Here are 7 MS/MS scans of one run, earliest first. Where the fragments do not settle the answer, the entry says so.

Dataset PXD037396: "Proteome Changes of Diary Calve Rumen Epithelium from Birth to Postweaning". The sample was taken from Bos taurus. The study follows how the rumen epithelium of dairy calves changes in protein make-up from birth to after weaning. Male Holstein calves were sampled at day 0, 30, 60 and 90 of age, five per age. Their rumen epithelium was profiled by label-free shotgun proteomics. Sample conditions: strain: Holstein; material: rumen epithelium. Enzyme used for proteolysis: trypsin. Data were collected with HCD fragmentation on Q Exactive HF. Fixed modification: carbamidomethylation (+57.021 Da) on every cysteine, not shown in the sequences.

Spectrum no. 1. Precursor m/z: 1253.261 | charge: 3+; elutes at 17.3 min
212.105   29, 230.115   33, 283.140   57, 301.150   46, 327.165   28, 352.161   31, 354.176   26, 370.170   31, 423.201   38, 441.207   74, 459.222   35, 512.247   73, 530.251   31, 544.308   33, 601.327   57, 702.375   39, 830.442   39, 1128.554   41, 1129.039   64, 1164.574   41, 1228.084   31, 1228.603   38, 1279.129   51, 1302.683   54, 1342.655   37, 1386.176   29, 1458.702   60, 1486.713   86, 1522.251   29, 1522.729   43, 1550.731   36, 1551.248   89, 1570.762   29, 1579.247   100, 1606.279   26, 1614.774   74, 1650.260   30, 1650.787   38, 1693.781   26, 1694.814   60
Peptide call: DENESPIPCFLAGDHRANEQLGLTSM(ox)HTLWFR
Posterior probability: 30%
Fragment assignments: 1164.574: y19^2, 1228.603: y21^2

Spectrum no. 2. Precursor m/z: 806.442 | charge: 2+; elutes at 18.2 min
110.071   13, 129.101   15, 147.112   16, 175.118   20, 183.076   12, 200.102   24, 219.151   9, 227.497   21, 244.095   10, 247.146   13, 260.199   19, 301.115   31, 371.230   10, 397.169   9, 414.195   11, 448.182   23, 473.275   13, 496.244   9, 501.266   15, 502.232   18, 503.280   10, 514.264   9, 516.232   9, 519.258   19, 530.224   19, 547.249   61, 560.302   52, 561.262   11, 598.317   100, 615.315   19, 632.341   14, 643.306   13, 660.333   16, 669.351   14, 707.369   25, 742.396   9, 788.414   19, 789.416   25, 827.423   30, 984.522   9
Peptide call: AQSAGVIRSAAPPQEK isolated at M+2
Posterior probability: 90%
Fragment assignments: 598.317: y5, 827.423: y8, 200.102: b2, 147.112: y1, 501.266: y4, 129.101: y1-H2O, 669.351: y6, 183.076: b2-NH3, 496.244: b6-H2O, 514.264: b6

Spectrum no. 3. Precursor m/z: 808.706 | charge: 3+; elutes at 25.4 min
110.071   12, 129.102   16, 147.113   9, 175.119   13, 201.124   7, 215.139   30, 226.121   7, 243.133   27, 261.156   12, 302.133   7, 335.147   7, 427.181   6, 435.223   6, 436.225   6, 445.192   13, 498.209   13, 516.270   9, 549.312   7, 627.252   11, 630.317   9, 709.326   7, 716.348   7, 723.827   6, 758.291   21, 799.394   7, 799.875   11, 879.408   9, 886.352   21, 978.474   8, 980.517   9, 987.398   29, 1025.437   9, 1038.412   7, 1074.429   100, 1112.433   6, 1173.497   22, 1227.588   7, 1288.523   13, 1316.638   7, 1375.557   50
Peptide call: KYQNEEDSLGGSHVMVCDINK isolated at M+1
Posterior probability: 90%
Fragment assignments: 129.102: y1-H2O, 445.192: b7-H2O^2, 261.156: y2, 110.071: H immonium, 879.408: y7, 147.113: y1, 1025.437: b18^2, 978.474: y8

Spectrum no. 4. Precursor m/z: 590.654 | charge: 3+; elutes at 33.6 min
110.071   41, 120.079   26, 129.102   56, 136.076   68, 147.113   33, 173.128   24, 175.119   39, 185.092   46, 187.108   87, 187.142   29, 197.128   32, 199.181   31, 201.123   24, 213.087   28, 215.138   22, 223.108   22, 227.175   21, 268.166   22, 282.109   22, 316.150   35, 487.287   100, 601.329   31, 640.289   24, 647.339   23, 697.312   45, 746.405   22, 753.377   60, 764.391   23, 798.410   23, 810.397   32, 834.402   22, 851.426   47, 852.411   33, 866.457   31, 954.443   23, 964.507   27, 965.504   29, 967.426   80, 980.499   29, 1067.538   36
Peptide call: DPSLKPLS(-h2o)VSYNPATAK
Posterior probability: 20%
Alternative assignments: DPS(-h2o)LKPLSVSYNPATAK (confidence 15%)
Fragment assignments (best match): 487.287: y5, 187.108: y4-NH3^2, 136.076: Y immonium, 129.102: y1-H2O, 851.426: y8, 185.092: a2, 147.113: y1, 601.329: y6, 213.087: b2, 201.123: y2-NH3, 764.391: y7, 282.109: b3-H2O, 834.402: y8-NH3

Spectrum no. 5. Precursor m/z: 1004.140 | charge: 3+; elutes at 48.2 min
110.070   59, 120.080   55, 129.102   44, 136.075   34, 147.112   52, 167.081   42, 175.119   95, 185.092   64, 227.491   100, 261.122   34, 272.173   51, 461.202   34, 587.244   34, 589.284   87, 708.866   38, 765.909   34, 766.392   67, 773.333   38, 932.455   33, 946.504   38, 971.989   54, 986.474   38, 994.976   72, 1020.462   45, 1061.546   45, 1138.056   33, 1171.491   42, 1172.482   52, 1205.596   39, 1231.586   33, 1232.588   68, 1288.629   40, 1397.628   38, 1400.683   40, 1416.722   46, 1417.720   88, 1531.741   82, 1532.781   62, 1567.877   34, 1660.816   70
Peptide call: ESPSFGMGSENLIEN(deam)GANLDESDKNLLK isolated at M+1
Posterior probability: 90%
Fragment assignments: 1417.720: y13 M+1, 1531.741: y14, 1660.816: y15, 766.392: y14^2, 120.080: F immonium, 147.112: y1, 1416.722: y13, 1061.546: y9, 129.102: y1-H2O, 946.504: y8, 708.866: y13^2, 587.244: b6-H2O, 1231.586: y23^2

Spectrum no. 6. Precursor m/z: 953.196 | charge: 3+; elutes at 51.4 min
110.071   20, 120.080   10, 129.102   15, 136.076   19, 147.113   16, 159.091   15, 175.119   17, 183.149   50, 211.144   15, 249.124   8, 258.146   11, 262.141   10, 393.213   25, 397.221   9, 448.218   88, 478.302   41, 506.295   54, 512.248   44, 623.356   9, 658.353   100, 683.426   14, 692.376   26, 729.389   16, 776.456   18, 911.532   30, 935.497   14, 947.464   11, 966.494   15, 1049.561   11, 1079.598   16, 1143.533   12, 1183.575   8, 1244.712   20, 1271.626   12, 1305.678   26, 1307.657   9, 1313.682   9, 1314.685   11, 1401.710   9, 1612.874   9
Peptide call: GAVLAERPGDLPEPPLPVHPGLLNLER isolated at M+1
Posterior probability: 60%
Fragment assignments: 911.532: y8, 1305.678: b13, 1244.712: y11, 110.071: H immonium, 776.456: y14^2, 175.119: y1, 1079.598: b11, 966.494: b10, 1612.874: b16

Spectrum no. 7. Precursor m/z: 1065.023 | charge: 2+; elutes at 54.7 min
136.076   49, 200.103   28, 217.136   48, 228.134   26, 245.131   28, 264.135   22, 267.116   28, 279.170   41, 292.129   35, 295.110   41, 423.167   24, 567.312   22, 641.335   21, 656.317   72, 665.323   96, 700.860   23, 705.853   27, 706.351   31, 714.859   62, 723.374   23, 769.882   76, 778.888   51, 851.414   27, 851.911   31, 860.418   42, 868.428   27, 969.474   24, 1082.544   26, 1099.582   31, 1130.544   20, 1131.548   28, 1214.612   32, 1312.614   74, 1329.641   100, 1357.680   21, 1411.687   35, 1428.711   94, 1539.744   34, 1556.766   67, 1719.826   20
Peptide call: QAGIDRPFTLDDVQYMIF
Posterior probability: 99%
Fragment assignments: 1329.641: b12, 665.323: b12^2, 1428.711: b13, 769.882: b14-H2O^2, 1312.614: b12-NH3, 656.317: b12-H2O^2, 1556.766: b14, 714.859: b13^2, 778.888: b14^2, 136.076: Y immonium, 217.136: internal MI-CO, 860.418: b15^2, 279.170: y2, 295.110: internal YM, 292.129: internal QY, 1411.687: b13-NH3, 1539.744: b14-NH3, 1214.612: b11, 706.351: b13-NH3^2, 851.911: b15-NH3^2, 1099.582: b10, 245.131: internal MI, 267.116: internal YM-CO, 200.103: b2, 868.428: b8-NH3, 705.853: b13-H2O^2, 851.414: b15-H2O^2, 228.134: internal VQ, 969.474: b9-NH3, 423.167: internal QYM, 264.135: internal QY-CO, 641.335: b6, 1719.826: b15